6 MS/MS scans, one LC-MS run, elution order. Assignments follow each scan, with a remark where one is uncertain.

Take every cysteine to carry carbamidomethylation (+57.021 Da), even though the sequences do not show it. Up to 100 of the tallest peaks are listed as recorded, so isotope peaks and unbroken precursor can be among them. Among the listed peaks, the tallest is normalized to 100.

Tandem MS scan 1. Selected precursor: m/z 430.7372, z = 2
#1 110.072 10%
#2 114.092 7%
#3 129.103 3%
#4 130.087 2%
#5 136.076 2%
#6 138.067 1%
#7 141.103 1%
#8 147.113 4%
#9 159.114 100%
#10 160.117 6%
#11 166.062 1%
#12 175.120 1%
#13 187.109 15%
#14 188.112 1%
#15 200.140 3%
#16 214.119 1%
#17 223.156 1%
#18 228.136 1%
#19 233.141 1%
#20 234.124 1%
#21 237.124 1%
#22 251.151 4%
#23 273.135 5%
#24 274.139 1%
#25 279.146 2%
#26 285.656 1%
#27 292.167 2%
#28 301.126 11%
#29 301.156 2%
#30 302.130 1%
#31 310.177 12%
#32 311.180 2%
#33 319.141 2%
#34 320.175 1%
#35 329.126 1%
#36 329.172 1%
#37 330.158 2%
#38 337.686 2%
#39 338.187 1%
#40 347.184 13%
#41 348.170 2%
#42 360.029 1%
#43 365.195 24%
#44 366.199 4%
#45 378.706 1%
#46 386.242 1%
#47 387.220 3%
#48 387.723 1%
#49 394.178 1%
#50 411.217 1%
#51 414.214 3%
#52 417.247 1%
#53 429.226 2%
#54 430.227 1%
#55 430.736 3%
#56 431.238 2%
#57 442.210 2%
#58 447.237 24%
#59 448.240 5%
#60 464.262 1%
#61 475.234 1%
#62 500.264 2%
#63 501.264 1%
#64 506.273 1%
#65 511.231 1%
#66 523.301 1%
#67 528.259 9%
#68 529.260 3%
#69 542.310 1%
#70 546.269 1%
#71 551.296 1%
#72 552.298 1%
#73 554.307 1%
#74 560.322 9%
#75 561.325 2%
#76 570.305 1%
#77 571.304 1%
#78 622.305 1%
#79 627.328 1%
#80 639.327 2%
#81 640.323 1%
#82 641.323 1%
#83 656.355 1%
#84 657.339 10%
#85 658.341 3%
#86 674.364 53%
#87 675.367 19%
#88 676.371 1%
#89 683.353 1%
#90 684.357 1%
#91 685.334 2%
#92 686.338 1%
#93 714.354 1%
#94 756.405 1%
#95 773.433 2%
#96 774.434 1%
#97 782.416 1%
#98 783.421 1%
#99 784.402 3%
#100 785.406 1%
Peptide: SVNIHYK
How sure: confident, 99%
Source protein: C-Jun-amino-terminal kinase-interacting protein 3 (MAPK8IP3, Q9UPT6) | Position in protein: 595-601
Assignments:
- y1, 147.113
- y2, 310.177
- y3, 447.237
- y4, 560.322
- y5, 674.364
- y5++, 337.686
- y6, 773.433
- y6++, 387.220
- b2, 187.109
- b5, 551.296
- b6, 714.354
- y1-H2O, 129.103
- y1-NH3, 130.087
- y2-H2O, 292.167
- y3-H2O, 429.226
- y4-H2O, 542.310
- y5-NH3, 657.339
- y5-NH3++, 329.172
- y6-NH3, 756.405
- y6-NH3++, 378.706
- a2, 159.114
- a5, 523.301
- precursor++, 430.736
- internal-NI-CO, 200.140
- internal-VN, 214.119
- internal-IH-CO, 223.156
- internal-NI, 228.136
- internal-IH, 251.151
- internal-NIH, 365.195
- internal-IHY, 414.214
- internal-VNIH, 464.262
- internal-NIHY, 528.259
- immonium H, 110.072
- immonium Y, 136.076
- a2 M+1, 160.117
- b2 M+1, 188.112
- y2 M+1, 311.180
- y5++ M+1, 338.187
- internal-NIH M+1, 366.199
- y6++ M+1, 387.723
- y3-H2O M+1, 430.227
- precursor++ M+1, 431.238
- y3 M+1, 448.240
- internal-NIHY M+1, 529.260
- b5 M+1, 552.298
- y4 M+1, 561.325
- y5-NH3 M+1, 658.341
- y5 M+1, 675.367
- y5 M+2, 676.371
- y6 M+1, 774.434

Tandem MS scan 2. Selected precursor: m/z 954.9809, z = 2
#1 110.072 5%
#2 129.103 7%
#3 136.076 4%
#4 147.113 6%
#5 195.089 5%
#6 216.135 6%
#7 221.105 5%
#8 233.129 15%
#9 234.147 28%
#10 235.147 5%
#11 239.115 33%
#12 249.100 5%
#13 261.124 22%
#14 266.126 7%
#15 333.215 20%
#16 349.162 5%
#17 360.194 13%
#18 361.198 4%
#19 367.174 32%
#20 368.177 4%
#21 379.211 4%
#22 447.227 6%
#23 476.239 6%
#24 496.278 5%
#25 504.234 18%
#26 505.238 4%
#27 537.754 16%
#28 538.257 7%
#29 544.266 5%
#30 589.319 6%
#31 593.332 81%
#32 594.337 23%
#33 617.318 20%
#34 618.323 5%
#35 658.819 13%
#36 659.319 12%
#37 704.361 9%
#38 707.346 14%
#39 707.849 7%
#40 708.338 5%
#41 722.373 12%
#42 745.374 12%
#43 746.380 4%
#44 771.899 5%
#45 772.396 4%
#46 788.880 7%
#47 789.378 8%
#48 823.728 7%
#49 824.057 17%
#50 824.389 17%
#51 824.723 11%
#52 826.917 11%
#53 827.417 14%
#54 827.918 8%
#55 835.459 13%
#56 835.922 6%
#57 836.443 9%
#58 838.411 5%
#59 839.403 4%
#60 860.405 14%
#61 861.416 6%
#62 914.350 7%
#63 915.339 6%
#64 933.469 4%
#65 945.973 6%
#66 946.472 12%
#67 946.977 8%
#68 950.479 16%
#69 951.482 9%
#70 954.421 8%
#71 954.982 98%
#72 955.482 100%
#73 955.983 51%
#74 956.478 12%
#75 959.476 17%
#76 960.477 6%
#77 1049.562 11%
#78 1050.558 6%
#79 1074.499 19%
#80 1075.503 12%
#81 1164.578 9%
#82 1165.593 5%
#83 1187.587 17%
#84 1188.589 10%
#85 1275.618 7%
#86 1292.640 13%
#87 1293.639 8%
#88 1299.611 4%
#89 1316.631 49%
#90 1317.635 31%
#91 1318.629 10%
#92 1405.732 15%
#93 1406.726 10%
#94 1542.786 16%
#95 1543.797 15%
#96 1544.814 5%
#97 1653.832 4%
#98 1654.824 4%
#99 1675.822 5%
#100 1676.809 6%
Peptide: THQHLQDVDIEPYVSK
How sure: confident, 99%
Source protein: C-Jun-amino-terminal kinase-interacting protein 3 (MAPK8IP3, Q9UPT6) | Position in protein: 1118-1133
Assignments:
- y1, 147.113
- y2, 234.147
- y3, 333.215
- y4, 496.278
- y5, 593.332
- y6, 722.373
- y7, 835.459
- y8, 950.479
- y9, 1049.562
- y10, 1164.578
- y11, 1292.640
- y12, 1405.732
- y13, 1542.786
- y13++, 771.899
- y14++, 835.922
- b2, 239.115
- b3, 367.174
- b4, 504.234
- b5, 617.318
- b6, 745.374
- b7, 860.405
- b8, 959.476
- b9, 1074.499
- b9++, 537.754
- b10, 1187.587
- b11, 1316.631
- b11++, 658.819
- b12++, 707.346
- b13++, 788.880
- b14, 1675.822
- b14++, 838.411
- y1-H2O, 129.103
- y2-H2O, 216.135
- y6-H2O, 704.361
- y8-NH3, 933.469
- y11-NH3, 1275.618
- y14-NH3, 1653.832
- y14-H2O++, 826.917
- y14-NH3++, 827.417
- b2-H2O, 221.105
- b3-H2O, 349.162
- b11-NH3, 1299.611
- a4, 476.239
- a5, 589.319
- precursor-H2O++, 945.973
- precursor-NH3++, 946.472
- precursor++, 954.982
- internal-PY-CO, 233.129
- internal-PY, 261.124
- internal-HQ, 266.126
- internal-PYV, 360.194
- internal-QHL, 379.211
- internal-PYVS, 447.227
- immonium H, 110.072
- immonium Y, 136.076
- y2 M+1, 235.147
- internal-PYV M+1, 361.198
- b3 M+1, 368.177
- b4 M+1, 505.238
- b9++ M+1, 538.257
- y5 M+1, 594.337
- b5 M+1, 618.323
- b11++ M+1, 659.319
- b12++ M+1, 707.849
- b6 M+1, 746.380
- y13++ M+1, 772.396
- b13++ M+1, 789.378
- y14-NH3++ M+1, 827.918
- b7 M+1, 861.416
- precursor-NH3++ M+1, 946.977
- y8 M+1, 951.482
- precursor++ M+1, 955.482
- precursor++ M+2, 955.983
- precursor++ M+3, 956.478
- b8 M+1, 960.477
- y9 M+1, 1050.558
- b9 M+1, 1075.503
- b10 M+1, 1188.589
- y11 M+1, 1293.639
- b11 M+1, 1317.635
- b11 M+2, 1318.629
- y12 M+1, 1406.726
- y13 M+1, 1543.797
- y14-NH3 M+1, 1654.824

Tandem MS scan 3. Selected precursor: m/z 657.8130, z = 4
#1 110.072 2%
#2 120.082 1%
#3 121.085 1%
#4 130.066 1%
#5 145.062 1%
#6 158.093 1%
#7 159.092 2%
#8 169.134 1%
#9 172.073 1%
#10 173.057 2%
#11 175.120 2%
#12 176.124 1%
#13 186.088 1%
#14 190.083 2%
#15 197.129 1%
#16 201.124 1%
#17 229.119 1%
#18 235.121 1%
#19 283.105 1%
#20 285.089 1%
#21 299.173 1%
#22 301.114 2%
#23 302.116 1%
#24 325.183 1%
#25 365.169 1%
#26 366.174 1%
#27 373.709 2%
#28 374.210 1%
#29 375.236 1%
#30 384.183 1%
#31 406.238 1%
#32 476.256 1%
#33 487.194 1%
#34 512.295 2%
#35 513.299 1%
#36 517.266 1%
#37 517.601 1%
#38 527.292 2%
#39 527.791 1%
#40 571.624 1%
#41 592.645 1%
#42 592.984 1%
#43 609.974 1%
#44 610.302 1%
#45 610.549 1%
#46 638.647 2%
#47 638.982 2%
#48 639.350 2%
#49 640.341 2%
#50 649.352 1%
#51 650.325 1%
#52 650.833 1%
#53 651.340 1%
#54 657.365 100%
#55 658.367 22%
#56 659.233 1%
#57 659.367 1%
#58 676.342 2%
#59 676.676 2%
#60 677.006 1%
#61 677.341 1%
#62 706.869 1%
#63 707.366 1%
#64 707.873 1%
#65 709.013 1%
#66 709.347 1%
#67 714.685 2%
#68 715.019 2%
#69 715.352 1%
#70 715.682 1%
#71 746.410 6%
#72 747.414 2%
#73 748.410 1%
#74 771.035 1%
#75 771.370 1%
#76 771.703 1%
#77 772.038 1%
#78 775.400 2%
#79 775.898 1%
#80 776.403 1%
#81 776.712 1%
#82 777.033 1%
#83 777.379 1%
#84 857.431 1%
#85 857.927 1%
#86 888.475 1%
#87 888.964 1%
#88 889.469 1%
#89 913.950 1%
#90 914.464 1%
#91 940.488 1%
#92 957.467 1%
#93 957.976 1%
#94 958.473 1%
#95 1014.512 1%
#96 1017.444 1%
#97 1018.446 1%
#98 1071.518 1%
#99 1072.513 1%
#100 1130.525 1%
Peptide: DGQWDLSNYHLMDLGHPHHSIR
How sure: confident, 99%
Source protein: C-Jun-amino-terminal kinase-interacting protein 3 (MAPK8IP3, Q9UPT6) | Position in protein: 1029-1050
Assignments:
- y1, 175.120
- y3, 375.236
- y4, 512.295
- y5, 649.352
- y5++, 325.183
- y6, 746.410
- y6++, 373.709
- y8, 940.488
- y9++, 527.292
- y11++, 650.325
- y12++, 706.869
- y13++, 775.400
- y13+++, 517.266
- y14+++, 571.624
- y15++, 913.950
- y16++, 957.467
- y16+++, 638.647
- y17+++, 676.342
- y18++, 1071.518
- y18+++, 714.685
- y19+++, 776.712
- b2, 173.057
- b3, 301.114
- b4, 487.194
- y1-NH3, 158.093
- b3-H2O, 283.105
- a2, 145.062
- internal-GQ, 186.088
- internal-LS, 201.124
- internal-DL, 229.119
- internal-HP, 235.121
- internal-WD, 302.116
- immonium H, 110.072
- immonium W, 159.092
- y1 M+1, 176.124
- y6++ M+1, 374.210
- y4 M+1, 513.299
- y13+++ M+1, 517.601
- y9++ M+1, 527.791
- y16+++ M+1, 638.982
- y11++ M+1, 650.833
- y11++ M+2, 651.340
- y17+++ M+1, 676.676
- y17+++ M+2, 677.006
- y17+++ M+3, 677.341
- y12++ M+1, 707.366
- y12++ M+2, 707.873
- y18+++ M+1, 715.019
- y18+++ M+2, 715.352
- y18+++ M+3, 715.682
- y6 M+1, 747.414
- y13++ M+1, 775.898
- y13++ M+2, 776.403
- y16++ M+1, 957.976
- y16++ M+2, 958.473

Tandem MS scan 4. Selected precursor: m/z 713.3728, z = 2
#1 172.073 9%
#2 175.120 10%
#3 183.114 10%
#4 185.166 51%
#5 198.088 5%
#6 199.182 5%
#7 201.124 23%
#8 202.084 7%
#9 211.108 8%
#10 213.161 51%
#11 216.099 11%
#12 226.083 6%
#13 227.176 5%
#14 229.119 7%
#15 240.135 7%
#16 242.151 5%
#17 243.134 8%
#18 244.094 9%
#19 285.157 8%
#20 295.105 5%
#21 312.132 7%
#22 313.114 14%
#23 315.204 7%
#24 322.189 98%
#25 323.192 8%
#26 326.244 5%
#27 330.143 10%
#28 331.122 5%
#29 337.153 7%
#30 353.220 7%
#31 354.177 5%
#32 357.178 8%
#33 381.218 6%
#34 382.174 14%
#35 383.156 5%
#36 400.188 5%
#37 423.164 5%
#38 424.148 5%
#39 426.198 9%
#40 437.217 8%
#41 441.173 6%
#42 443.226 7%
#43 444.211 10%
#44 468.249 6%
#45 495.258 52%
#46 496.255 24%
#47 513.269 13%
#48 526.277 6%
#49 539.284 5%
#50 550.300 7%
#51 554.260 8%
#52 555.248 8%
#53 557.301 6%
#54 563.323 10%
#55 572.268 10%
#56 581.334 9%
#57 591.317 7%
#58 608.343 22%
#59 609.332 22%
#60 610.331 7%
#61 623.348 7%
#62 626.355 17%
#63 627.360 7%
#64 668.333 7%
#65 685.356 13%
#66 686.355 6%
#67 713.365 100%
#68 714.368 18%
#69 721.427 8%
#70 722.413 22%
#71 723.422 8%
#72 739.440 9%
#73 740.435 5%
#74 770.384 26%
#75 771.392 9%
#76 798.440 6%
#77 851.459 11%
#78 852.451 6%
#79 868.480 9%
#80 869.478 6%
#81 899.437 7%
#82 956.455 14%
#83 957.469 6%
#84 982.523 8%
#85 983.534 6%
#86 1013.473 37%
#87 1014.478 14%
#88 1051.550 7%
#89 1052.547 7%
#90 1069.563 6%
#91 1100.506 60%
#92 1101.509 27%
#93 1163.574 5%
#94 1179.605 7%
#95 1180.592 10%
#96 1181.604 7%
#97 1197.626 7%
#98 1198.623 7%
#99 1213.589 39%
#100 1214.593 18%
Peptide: LVISGGEGYIDFR
How sure: possible, 45%
Alternatives: LVLSGGEGYIDFR (possible, 45%)
The sequence fits with Ile and with Leu.
Assignments, assuming the first:
- y1, 175.120
- y2, 322.189
- y3, 437.217
- y4, 550.300
- y6, 770.384
- y7, 899.437
- y8, 956.455
- y9, 1013.473
- y10, 1100.506
- y11, 1213.589
- b2, 213.161
- b3, 326.244
- a2, 185.166
- internal-SGG, 202.084
- internal-GGE-H2O, 226.083
- internal-GGE, 244.094
- y2 M+1, 323.192
- y6 M+1, 771.392
- y9 M+1, 1014.478
- y10 M+1, 1101.509
- y11 M+1, 1214.593

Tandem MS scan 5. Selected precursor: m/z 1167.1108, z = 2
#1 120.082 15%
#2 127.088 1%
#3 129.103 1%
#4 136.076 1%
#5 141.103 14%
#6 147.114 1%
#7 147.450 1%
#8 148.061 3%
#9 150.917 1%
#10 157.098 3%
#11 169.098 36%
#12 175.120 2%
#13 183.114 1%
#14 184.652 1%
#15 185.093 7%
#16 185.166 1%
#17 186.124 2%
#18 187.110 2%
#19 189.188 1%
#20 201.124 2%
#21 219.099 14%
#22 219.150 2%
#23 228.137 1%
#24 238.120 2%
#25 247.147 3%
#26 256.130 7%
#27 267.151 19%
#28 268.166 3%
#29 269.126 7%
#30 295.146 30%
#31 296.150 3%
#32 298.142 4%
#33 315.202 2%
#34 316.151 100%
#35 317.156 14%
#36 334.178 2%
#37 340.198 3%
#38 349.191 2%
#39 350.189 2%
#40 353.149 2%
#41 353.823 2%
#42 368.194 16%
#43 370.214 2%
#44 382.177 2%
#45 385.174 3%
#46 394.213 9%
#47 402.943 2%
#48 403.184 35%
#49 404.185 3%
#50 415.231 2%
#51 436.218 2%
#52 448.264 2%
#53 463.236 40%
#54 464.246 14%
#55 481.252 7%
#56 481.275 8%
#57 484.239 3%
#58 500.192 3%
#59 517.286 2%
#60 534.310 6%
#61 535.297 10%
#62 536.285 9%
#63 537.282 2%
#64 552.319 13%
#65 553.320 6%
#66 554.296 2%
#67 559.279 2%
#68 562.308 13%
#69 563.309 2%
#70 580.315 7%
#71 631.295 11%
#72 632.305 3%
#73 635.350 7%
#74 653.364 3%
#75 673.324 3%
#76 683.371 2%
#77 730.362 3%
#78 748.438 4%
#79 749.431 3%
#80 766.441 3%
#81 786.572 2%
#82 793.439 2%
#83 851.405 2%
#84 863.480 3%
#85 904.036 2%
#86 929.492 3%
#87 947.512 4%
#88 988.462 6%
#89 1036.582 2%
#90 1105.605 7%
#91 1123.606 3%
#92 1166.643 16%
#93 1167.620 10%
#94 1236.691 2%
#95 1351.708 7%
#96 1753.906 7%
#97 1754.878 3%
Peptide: FFVSVPGNVLATLNGSVLDSPAE
How sure: confident, 99%
Source protein: C-Jun-amino-terminal kinase-interacting protein 3 (MAPK8IP3, Q9UPT6) | Position in protein: 1241-1263
Assignments:
- y1, 148.061
- y2, 219.099
- y3, 316.151
- y4, 403.184
- y6, 631.295
- y7, 730.362
- y10, 988.462
- y18, 1753.906
- b2, 295.146
- b3, 394.213
- b4, 481.252
- b5, 580.315
- b9, 947.512
- y3-H2O, 298.142
- y4-H2O, 385.174
- b4-H2O, 463.236
- b5-H2O, 562.308
- b9-H2O, 929.492
- a2, 267.151
- a5, 552.319
- internal-PA-CO, 141.103
- internal-SP-CO, 157.098
- internal-PA, 169.098
- internal-SP, 185.093
- internal-VS, 187.110
- internal-FV-CO, 219.150
- internal-LN, 228.137
- internal-SPA-H2O, 238.120
- internal-FV, 247.147
- internal-SPA, 256.130
- internal-PGN, 269.126
- internal-FVS, 334.178
- internal-VPGN, 368.194
- immonium F, 120.082
- b2 M+1, 296.150
- y3 M+1, 317.156
- y4 M+1, 404.185
- a5 M+1, 553.320
- b5-H2O M+1, 563.309

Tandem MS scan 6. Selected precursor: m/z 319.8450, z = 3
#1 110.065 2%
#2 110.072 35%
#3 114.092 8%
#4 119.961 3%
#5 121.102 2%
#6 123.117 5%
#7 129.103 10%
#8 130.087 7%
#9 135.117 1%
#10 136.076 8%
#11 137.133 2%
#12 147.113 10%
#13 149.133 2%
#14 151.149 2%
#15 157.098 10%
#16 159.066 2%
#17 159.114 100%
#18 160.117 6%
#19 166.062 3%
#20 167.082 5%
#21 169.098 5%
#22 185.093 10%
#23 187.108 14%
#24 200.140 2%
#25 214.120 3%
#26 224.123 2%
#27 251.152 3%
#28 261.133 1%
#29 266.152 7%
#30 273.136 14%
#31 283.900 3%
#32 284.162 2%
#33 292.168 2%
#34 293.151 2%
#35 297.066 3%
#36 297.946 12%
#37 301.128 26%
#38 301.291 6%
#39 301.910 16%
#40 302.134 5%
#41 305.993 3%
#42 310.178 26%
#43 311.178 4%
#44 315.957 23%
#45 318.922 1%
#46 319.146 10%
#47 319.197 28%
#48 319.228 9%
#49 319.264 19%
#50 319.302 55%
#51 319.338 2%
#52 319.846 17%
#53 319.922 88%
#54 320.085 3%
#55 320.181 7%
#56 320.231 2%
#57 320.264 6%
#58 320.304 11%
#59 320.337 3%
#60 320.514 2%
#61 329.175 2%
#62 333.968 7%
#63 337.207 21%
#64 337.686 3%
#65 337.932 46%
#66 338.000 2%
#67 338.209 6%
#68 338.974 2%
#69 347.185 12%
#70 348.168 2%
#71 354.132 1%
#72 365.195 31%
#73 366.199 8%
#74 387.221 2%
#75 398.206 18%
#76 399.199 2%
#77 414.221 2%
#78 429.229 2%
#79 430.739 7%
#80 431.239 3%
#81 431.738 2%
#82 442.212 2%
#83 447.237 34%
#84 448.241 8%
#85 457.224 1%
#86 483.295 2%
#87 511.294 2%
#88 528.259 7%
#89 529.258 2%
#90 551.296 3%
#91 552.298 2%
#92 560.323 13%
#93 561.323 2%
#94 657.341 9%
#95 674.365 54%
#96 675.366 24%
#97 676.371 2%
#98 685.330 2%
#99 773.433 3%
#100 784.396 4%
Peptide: PSVNIHYK
How sure: confident, 99%
Source protein: C-Jun-amino-terminal kinase-interacting protein 3 (MAPK8IP3, Q9UPT6) | Position in protein: 594-601
Assignments:
- y1, 147.113
- y2, 310.178
- y3, 447.237
- y3++, 224.123
- y4, 560.323
- y5, 674.365
- y5++, 337.686
- y6, 773.433
- y6++, 387.221
- y7++, 430.739
- b2, 185.093
- b3, 284.162
- b4, 398.206
- b5, 511.294
- y1-H2O, 129.103
- y1-NH3, 130.087
- y2-H2O, 292.168
- y2-NH3, 293.151
- y3-H2O, 429.229
- y5-NH3, 657.341
- y5-NH3++, 329.175
- b2-H2O, 167.082
- b3-H2O, 266.152
- a2, 157.098
- a5, 483.295
- precursor+++, 319.846
- internal-NIH, 365.195
- internal-NIHY, 528.259
- immonium H, 110.072
- immonium Y, 136.076
- y2 M+1, 311.178
- precursor+++ M+1, 320.181
- internal-NIH M+1, 366.199
- y7++ M+1, 431.239
- y7++ M+2, 431.738
- y3 M+1, 448.241
- internal-NIHY M+1, 529.258
- y4 M+1, 561.323
- y5 M+1, 675.366
- y5 M+2, 676.371

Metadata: Material from Homo sapiens was analysed. Fragmentation was carried out by HCD.